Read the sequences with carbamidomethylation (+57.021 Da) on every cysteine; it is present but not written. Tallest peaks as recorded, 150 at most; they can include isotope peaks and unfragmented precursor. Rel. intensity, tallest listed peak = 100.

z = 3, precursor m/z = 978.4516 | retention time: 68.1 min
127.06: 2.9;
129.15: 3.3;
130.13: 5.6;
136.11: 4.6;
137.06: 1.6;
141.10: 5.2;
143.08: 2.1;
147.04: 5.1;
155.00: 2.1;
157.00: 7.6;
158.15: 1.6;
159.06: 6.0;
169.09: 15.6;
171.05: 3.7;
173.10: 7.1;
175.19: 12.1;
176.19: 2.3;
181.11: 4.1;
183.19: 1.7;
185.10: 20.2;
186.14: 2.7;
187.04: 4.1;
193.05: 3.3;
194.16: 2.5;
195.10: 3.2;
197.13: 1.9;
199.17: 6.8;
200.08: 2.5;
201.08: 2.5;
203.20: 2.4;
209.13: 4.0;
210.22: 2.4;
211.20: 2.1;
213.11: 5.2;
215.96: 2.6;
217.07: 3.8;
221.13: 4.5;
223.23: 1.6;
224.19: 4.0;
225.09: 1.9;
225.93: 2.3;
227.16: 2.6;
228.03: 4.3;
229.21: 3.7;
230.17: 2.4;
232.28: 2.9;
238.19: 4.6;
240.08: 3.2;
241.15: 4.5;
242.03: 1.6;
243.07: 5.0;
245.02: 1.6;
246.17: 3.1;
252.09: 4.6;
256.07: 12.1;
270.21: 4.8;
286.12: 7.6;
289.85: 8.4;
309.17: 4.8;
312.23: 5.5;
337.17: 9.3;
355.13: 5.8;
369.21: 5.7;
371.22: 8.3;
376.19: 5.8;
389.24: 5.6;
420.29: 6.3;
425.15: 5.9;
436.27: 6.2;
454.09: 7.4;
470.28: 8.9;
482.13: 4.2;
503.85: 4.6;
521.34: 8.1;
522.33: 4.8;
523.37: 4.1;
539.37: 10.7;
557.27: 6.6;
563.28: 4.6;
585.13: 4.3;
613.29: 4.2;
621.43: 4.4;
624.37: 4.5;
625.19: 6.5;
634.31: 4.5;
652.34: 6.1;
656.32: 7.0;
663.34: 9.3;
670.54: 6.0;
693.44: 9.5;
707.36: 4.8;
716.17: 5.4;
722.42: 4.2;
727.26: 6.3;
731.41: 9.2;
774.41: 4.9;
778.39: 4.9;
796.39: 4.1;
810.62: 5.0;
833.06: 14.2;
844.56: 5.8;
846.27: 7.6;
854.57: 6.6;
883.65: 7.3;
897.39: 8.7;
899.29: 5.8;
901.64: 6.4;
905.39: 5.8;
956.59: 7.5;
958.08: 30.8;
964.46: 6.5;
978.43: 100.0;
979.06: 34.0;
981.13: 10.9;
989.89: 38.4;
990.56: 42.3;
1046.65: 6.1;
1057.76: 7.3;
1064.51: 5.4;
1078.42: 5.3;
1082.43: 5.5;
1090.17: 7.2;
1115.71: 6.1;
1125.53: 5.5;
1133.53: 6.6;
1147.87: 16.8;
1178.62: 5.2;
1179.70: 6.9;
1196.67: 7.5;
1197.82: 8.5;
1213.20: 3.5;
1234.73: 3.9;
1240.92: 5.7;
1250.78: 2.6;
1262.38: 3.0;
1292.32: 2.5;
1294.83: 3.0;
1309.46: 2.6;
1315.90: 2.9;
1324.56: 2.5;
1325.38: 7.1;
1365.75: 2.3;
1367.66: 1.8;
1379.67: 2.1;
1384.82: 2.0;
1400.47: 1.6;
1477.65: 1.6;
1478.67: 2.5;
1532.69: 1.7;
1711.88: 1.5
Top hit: LATPASVDSIPSSAMQEDHVSM(ox)GWSSAR
How sure: firm, 99%
Molecular formula: C122H193N35O45S2; Matched intensity: 18%; Protein's organism: Mycolicibacterium smegmatis; Precursor neutral mass: 2932.333 Da
Marked peaks:
mz,ion
175.19,y1
246.17,y2
420.29,y4
663.34,y6
897.39,y8
1133.53,y10
854.57,y15^2+
989.89,y18^2+
1046.65,y19^2+
1090.17,y20^2+
1147.87,y21^2+
1240.92,y23^2+
1324.56,y25^2+
883.65,y25^3+
185.10,b2
286.12,b3
454.09,b5
436.27,b5-18
159.06,immonium W

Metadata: The biological material was derived from Mycolicibacterium smegmatis. Recorded for this sample: material: whole cells; medium: Middlebrook 7H9; time: mid-exponential phase (OD600 0.8); genotype: nagA deletion mutant. Enzymatic digestion was performed using trypsin. Source instrument: Orbitrap Fusion. Fragment m/z values are accurate only to about 0.5.